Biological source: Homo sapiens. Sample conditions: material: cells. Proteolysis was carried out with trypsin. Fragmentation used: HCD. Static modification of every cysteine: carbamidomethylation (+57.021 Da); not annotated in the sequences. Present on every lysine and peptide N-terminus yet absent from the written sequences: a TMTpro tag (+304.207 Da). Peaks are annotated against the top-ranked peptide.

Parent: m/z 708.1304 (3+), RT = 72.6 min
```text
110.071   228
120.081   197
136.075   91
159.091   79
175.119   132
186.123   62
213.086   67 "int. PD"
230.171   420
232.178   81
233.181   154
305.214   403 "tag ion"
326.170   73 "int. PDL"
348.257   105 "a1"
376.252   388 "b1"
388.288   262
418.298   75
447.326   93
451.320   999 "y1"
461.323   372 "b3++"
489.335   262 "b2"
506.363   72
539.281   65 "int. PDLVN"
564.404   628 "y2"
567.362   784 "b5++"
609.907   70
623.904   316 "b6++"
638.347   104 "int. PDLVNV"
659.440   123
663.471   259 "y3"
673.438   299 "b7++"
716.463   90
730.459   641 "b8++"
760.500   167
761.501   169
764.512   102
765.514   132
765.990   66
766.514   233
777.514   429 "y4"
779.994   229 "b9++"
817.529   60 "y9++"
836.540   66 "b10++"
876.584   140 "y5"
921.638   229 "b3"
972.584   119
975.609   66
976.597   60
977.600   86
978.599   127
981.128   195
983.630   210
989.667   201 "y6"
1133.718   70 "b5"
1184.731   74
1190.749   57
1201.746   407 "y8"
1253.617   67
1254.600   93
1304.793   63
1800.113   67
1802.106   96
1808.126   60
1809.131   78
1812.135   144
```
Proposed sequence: ALKPDLVNVIK (0.99)
Modifications: only the fixed ones | Formula: C80[13C]21H175N17[15N]6O24 | Cleavages seen: 9 of 10 | Source protein: DNA polymerase alpha catalytic subunit (POLA1, P09884) | Protein positions: 520-530 | Taxon: Homo sapiens | Neutral mass: 2121.369 Da | Residues whose order the peaks leave open: P4-D5